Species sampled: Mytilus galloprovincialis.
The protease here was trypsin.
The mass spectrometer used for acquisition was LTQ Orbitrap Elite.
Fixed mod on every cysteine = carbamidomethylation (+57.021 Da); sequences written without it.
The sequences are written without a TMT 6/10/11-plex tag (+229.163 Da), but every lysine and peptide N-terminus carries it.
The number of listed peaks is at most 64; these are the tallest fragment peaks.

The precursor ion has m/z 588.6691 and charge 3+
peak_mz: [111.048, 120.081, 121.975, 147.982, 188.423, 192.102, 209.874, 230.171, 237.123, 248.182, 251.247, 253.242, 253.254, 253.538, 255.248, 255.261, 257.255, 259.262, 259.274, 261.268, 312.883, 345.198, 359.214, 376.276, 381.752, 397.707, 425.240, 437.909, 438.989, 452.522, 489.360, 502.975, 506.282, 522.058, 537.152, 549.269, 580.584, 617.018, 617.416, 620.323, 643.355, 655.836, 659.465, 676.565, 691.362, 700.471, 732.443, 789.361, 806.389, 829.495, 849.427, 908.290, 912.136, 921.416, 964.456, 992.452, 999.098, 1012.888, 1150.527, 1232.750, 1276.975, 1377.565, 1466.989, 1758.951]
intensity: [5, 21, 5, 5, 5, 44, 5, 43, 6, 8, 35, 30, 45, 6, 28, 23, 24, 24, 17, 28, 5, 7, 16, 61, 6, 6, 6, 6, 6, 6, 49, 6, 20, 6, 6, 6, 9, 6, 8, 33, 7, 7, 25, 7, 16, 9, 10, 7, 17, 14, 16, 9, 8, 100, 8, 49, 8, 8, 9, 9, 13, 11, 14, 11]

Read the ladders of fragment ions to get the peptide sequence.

In neutral form, the 3+ precursor at m/z 588.6691 has a mass of 1762.985 Da.

y series, reading in from the C-terminus, initial value water plus a proton (19.018):
y1 376.276: +357.258 = K(+229.16)
y2 489.360: +113.084 = L/I
y4 659.465: +170.105 = a gap that may be A + V, or G + L/I (this step gives no order)
Step from the last y ion to MH+: 1104.53 = an unread stretch

b series, read from the N-terminus, starting from a proton (1.007):
b1 359.214: +358.207 = E with the terminal +229.16
b2 506.282: +147.068 = F
b3 620.323: +114.041 = N
b4 691.362: +71.039 = A
b5 806.389: +115.027 = D
b6 921.416: +115.027 = D
b7 992.452: +71.036 = A

Across the two ladders, b 992.452 to the complement of y 659.465: 113.08 = L/I

What the steps support is EFNADDAL[170.105 Da]LK; they leave the rest open. L stands for leucine or isoleucine, which have the same mass.

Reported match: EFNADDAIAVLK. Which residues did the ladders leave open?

AV accounts for the 170.105 gap (calc. 170.106).
Total: 1762.987 Da calculated, 1762.985 Da from the precursor.

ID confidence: 99%
Interpreted peaks: 120.081 F immonium, 230.171 tag ion, 359.214 b1, 376.276 y1, 489.360 y2, 506.282 b2, 620.323 b3, 659.465 y4, 691.362 b4, 789.361 b5-NH3, 806.389 b5, 921.416 b6, 964.456 a7, 992.452 b7